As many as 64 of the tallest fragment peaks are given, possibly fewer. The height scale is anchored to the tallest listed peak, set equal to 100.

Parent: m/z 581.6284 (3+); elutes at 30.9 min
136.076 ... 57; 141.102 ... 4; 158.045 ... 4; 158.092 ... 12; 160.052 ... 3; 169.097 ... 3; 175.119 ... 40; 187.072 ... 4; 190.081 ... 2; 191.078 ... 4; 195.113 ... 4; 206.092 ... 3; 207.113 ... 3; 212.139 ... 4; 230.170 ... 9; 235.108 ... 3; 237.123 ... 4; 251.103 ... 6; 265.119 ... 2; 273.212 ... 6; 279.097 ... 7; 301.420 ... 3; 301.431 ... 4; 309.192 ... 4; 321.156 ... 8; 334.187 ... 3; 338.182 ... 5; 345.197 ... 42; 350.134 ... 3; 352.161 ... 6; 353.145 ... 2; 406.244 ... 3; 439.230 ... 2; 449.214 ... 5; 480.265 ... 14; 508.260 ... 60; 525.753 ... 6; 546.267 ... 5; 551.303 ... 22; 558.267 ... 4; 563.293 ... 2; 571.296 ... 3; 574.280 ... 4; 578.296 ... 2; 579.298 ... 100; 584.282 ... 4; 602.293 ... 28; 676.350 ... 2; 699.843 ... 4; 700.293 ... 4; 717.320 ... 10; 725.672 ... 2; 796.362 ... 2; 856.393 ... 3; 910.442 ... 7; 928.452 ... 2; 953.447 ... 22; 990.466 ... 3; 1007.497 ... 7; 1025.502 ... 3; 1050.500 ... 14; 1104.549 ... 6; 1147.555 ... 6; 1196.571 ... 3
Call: (tmt)-DYAPPPRDYTYR 99%
Elemental formula: C77[13C]4H116N19[15N]O23
Bonds covered: 9 of 11
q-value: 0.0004
Precursor neutral mass: 1741.863 Da
Order taken from the database: P5-R7
Fragment assignments:
136.076 ... 57 = Imm-Y; 141.102 ... 4 = int AP-CO; 158.045 ... 4 = unassigned; 158.092 ... 12 = y1-NH3+; 160.052 ... 3 = unassigned; 169.097 ... 3 = int AP; 175.119 ... 40 = y1+; 187.072 ... 4 = unassigned; 190.081 ... 2 = unassigned; 191.078 ... 4 = unassigned; 195.113 ... 4 = int PP; 206.092 ... 3 = unassigned; 207.113 ... 3 = int YA-CO; 212.139 ... 4 = unassigned; 230.170 ... 9 = intact tag; 235.108 ... 3 = int YA; 237.123 ... 4 = int YT-CO; 251.103 ... 6 = int DY-CO; 265.119 ... 2 = int YT; 273.212 ... 6 = unassigned; 279.097 ... 7 = int DY; 301.420 ... 3 = unassigned; 301.431 ... 4 = unassigned; 309.192 ... 4 = unassigned; 321.156 ... 8 = y2-NH3+; 334.187 ... 3 = unassigned; 338.182 ... 5 = y2+; 345.197 ... 42 = b1+; 350.134 ... 3 = unassigned; 352.161 ... 6 = unassigned; 353.145 ... 2 = unassigned; 406.244 ... 3 = unassigned; 439.230 ... 2 = y3+; 449.214 ... 5 = unassigned; 480.265 ... 14 = a2+; 508.260 ... 60 = b2+; 525.753 ... 6 = y8-NH3++; 546.267 ... 5 = unassigned; 551.303 ... 22 = a3+; 558.267 ... 4 = unassigned; 563.293 ... 2 = int PPPRD; 571.296 ... 3 = b8++; 574.280 ... 4 = y9-NH3++; 578.296 ... 2 = unassigned; 579.298 ... 100 = b3+; 584.282 ... 4 = y4-H2O+; 602.293 ... 28 = y4+; 676.350 ... 2 = b4+; 699.843 ... 4 = y11++; 700.293 ... 4 = y5-NH3+; 717.320 ... 10 = y5+; 725.672 ... 2 = unassigned; 796.362 ... 2 = int PRDYTY; 856.393 ... 3 = y6-NH3+; 910.442 ... 7 = unassigned; 928.452 ... 2 = unassigned; 953.447 ... 22 = y7-NH3+; 990.466 ... 3 = unassigned; 1007.497 ... 7 = unassigned; 1025.502 ... 3 = unassigned; 1050.500 ... 14 = y8-NH3+; 1104.549 ... 6 = unassigned; 1147.555 ... 6 = y9-NH3+; 1196.571 ... 3 = unassigned

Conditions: Taxonomy: Mus musculus. Protease: trypsin. Run on Q Exactive HF, fragmented with HCD.